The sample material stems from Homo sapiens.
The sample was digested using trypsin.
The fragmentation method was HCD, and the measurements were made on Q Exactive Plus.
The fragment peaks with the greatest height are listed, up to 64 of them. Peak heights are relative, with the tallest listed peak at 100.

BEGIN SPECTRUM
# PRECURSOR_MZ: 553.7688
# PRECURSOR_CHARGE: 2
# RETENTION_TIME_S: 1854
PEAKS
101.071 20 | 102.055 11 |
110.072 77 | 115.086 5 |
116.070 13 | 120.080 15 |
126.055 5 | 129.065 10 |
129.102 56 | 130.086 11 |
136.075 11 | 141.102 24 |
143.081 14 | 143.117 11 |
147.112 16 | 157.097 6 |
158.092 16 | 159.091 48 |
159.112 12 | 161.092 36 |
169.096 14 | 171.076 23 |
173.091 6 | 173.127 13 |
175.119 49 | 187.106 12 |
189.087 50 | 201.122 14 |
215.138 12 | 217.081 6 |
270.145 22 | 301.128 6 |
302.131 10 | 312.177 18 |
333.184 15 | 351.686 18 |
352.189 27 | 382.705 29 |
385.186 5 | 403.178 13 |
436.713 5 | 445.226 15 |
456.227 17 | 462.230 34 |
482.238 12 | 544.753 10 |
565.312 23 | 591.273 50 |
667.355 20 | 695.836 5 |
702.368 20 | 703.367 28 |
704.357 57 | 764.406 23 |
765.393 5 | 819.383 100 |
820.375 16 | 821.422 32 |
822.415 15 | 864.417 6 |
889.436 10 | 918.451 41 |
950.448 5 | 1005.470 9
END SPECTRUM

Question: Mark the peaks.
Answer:
175.12	y1 +R
333.18	y3 +TG
462.23	y4 +E
591.27	y5 +E
704.36	y6 +L
819.38	y7 +D
918.45	y8 +V
189.09	b2 +TS
403.18	b4 +VD
158.09	y1-17
171.08	b2-18
270.15	b3-18
161.09	a2
102.06	imm(E)

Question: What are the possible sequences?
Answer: TSVDLEETGR (0.99)

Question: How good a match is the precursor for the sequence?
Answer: Theoretical m/z 553.7698; mass error -1.9 ppm.

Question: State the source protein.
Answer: ATP synthase F(1) complex subunit alpha, mitochondrial (ATP5F1A, P25705), residues 64 to 73.